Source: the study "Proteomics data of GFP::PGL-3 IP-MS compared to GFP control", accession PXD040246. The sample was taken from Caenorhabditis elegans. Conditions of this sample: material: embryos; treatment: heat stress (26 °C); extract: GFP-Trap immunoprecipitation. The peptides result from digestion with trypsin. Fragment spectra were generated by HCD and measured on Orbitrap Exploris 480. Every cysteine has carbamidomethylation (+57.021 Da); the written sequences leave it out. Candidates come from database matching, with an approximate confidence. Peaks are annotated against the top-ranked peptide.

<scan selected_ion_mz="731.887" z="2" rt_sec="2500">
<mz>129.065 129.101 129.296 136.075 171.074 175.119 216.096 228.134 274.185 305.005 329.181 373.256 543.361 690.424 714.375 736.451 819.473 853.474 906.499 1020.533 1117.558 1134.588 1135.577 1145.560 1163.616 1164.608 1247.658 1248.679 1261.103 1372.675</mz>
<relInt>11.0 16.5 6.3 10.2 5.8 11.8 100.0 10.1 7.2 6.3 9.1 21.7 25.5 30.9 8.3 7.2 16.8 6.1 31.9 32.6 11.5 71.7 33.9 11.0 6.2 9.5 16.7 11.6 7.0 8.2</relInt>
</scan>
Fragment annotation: 175.119 is y1 | 274.185 is y2 | 373.256 is y3 | 543.361 is y5 | 690.424 is y6 | 819.473 is y7 | 906.499 is y8 | 1020.533 is y9 | 1134.588 is y10 | 1247.658 is y11 | 216.096 is b2 | 329.181 is b3 | 1117.558 is y10-NH3 | 228.134 is NI internal
Ranking:
1. TNINNSEFGIVVR	confident, 99%
PTMs: none
Elemental formula: C63H103N19O21
Calculated mass: 1461.7576 Da
Explained intensity: 71%
Cleavages seen: 10 of 12
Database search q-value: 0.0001
Protein's organism: Caenorhabditis elegans
Order not shown by the fragments: T1-N2, G9-I10